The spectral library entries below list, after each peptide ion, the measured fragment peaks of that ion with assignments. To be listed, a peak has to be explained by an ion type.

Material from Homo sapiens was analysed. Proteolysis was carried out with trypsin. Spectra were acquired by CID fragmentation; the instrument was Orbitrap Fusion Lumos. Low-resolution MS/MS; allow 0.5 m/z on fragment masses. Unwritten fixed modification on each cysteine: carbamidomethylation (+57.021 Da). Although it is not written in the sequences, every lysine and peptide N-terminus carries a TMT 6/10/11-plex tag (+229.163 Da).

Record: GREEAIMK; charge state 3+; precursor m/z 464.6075
BEGIN PEAKS
(222.08,9) (b2^2)
(286.73,18) (b3^2)
(351.23,79) (b4^2)
(376.29,46) (y1)
(386.75,29) (b5^2)
(443.23,30) (b2 or b6^2)
(458.61,26) (prec-18^3)
(507.34,100) (y2)
(508.52,30) (y2 13C)
(555.39,9) (b3-17)
(620.41,41) (y3)
(684.41,20) (b4-17)
(691.51,43) (y4)
(755.44,36) (b5-17)
(756.45,11) (b5-17 13C)
(820.54,8) (y5)
(868.52,10) (b6-17)
END PEAKS
Probability: 0.95